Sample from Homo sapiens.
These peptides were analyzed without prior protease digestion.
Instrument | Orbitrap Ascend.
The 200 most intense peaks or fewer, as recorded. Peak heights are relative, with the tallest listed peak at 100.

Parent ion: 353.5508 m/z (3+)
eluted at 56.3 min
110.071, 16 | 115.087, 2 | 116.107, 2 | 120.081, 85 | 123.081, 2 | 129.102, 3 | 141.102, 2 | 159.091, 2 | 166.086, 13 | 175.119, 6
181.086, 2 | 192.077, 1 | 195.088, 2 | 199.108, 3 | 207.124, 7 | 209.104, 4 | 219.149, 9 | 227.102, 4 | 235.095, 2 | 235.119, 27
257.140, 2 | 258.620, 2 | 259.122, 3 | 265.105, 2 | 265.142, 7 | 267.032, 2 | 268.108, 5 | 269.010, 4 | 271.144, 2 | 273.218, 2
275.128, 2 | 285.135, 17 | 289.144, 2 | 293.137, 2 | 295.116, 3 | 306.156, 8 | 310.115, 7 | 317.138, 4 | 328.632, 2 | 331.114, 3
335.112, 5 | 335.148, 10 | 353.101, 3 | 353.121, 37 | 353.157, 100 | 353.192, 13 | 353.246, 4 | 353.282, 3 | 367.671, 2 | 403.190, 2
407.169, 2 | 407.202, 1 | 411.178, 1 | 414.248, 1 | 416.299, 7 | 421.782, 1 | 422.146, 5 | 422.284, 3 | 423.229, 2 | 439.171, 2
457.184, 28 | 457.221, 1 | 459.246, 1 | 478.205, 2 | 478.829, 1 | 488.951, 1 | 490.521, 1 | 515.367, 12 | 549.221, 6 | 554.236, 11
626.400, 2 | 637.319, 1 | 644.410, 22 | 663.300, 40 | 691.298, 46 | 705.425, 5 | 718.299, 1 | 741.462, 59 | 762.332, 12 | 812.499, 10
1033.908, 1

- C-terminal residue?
  Arginine, written R.

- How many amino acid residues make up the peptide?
  The peptide has 9 residues.

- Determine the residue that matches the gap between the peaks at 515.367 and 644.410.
  Peak-to-peak difference 129.043; matches glutamate (E), residue mass 129.043.

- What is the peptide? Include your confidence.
  - FVAPEVLKR - 0.99

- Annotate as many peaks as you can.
  imm. F: 120.081
y6+: 741.462
y5+: 644.410
y4+: 515.367
y7+: 812.499
a2+: 219.149
y3+: 416.299
y1+: 175.119
y5-H2O+: 626.400
Probably co-isolated: FHGDPHAMF/3 at m/z 353.49, with y1+ 166.086, b2+ 285.135, b4+ 457.184, b5+ 554.236, b6+ 691.298, b7+ 762.332